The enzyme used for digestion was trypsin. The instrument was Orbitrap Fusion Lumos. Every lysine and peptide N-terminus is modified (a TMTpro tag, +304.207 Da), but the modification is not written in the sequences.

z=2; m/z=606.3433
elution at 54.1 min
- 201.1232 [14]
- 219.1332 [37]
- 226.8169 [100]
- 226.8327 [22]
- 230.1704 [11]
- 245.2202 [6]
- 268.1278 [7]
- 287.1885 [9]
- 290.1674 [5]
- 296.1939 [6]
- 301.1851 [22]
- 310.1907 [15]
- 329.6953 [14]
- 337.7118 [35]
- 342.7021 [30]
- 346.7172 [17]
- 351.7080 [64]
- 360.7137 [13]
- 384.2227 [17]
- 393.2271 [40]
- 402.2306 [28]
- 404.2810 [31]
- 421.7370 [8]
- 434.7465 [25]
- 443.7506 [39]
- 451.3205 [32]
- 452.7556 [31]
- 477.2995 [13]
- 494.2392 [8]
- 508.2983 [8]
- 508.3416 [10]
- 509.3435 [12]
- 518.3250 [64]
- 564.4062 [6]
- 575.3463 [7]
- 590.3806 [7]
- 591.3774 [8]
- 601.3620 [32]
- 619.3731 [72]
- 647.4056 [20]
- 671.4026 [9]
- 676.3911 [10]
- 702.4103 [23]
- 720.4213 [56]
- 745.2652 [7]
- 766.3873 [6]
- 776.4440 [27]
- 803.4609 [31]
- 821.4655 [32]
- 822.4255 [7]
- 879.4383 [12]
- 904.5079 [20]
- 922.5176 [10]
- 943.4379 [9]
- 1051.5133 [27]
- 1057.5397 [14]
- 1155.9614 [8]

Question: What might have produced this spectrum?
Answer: VNTTTTASL
Certainty: confident

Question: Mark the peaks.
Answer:
- 201.1232: y2-H2O
- 219.1332: y2
- 290.1674: y3
- 404.2810: b1
- 518.3250: b2
- 591.3774: a3
- 601.3620: b3-H2O
- 619.3731: b3
- 702.4103: b4-H2O
- 720.4213: b4
- 803.4609: b5-H2O
- 821.4655: b5
- 904.5079: b6-H2O
- 922.5176: b6

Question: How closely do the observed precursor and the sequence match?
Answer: The deviation from the calculated m/z of 606.3438 is -0.8 ppm.

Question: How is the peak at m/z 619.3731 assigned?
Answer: The peak at m/z 619.3731 comes from b3, that is, the first 3 residues (VNT), charge 1+.

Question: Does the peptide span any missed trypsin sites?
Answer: Count: 0.